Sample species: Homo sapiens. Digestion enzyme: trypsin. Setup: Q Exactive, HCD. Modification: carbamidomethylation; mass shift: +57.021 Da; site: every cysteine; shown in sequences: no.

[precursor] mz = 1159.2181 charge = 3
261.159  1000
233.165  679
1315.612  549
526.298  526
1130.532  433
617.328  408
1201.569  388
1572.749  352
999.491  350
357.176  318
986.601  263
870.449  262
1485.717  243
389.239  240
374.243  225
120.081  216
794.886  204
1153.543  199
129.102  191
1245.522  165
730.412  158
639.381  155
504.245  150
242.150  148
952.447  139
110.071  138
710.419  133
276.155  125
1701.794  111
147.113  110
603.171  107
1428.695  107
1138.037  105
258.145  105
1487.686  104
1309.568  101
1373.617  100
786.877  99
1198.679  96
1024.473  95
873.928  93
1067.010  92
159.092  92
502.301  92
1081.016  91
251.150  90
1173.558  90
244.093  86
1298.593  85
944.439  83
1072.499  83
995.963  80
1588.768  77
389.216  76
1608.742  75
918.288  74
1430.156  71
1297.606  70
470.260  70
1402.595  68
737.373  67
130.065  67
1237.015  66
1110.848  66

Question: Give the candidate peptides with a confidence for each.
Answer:
- IFLQDIKKPDCDDWESGLNAMECALHLEK [almost certain]

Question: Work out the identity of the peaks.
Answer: imm H 110.071, imm F 120.081, y1-H2O+ 129.102, y1+ 147.113, imm W 159.092, a2+ 233.165, internal LQ 242.150, internal QD 244.093, internal LH 251.150, y2-H2O+ 258.145, b2+ 261.159, y2+ 276.155, internal LQD 357.176, b3+ 374.243, internal FLQ 389.216, y3+ 389.239, internal LQDI 470.260, b4+ 502.301, internal FLQD 504.245, y4+ 526.298, internal PDCDD 603.171, b5+ 617.328, y5+ 639.381, y6+ 710.419, b6+ 730.412, b12++ 737.373, y14++ 786.877, b13++ 794.886, y7+ 870.449, y16++ 944.439, b15++ 952.447, b8+ 986.601, b16++ 995.963, y8+ 999.491, b17++ 1024.473, b18-NH3++ 1072.499, b18++ 1081.016, y9+ 1130.532, b19++ 1138.037, p-NH3+++ 1153.543, b20++ 1173.558, b10+ 1198.679, y10+ 1201.569, y21-NH3++ 1237.015, y21++ 1245.522, y11-H2O+ 1297.606, y11-NH3+ 1298.593, y22++ 1309.568, y11+ 1315.612, y23++ 1373.617, y12+ 1428.695, y24++ 1430.156, y13+ 1485.717, y14+ 1572.749, b13+ 1588.768, y15+ 1701.794

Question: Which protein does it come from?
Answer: Ferritin heavy chain (FTH1, P02794), residues 81 to 109.

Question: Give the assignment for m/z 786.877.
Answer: The ion y14++ accounts for m/z 786.877: the last 14 residues (SGLNAMECALHLEK), charge 2+.